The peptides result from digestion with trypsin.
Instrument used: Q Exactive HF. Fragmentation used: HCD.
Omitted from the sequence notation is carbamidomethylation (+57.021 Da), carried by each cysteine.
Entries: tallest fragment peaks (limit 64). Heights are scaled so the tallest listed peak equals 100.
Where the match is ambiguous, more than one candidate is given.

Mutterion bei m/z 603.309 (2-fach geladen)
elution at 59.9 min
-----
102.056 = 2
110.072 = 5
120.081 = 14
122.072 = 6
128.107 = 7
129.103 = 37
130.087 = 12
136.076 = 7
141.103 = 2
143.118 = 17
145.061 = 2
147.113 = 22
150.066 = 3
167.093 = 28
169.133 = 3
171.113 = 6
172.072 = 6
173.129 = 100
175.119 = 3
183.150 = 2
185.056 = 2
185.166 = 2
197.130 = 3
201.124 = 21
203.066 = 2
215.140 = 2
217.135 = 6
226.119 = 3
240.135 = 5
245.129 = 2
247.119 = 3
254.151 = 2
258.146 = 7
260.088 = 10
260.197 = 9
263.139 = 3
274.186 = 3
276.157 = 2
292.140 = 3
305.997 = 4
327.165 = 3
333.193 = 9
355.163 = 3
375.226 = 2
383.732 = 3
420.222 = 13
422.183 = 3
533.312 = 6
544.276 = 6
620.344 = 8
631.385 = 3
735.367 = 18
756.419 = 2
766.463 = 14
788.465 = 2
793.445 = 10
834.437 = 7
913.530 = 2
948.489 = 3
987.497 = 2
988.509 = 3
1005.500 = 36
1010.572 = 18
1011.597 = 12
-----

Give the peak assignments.
m/z 147.113: y1
m/z 333.193: y2
m/z 420.222: y3
m/z 533.312: y4
m/z 620.344: y5
m/z 735.367: y6
m/z 834.437: y7
m/z 948.489: y8
m/z 1005.500: y9
m/z 201.124: b2
m/z 258.146: b3
m/z 129.103: y1-H2O
m/z 130.087: y1-NH3
m/z 987.497: y9-H2O
m/z 240.135: b3-H2O
m/z 355.163: b4-NH3
m/z 173.129: a2
m/z 143.118: int(IG-CO)
m/z 171.113: int(IG)
m/z 172.072: int(GN)
m/z 185.056: int(DS-H2O)
m/z 203.066: int(DS)
m/z 988.509: y9-H2O+i

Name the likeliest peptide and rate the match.
SIGNVDSLSWK
Confidence: 99%

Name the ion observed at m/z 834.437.
It is y7 at m/z 834.437: the last 7 residues (VDSLSWK), charge 1+.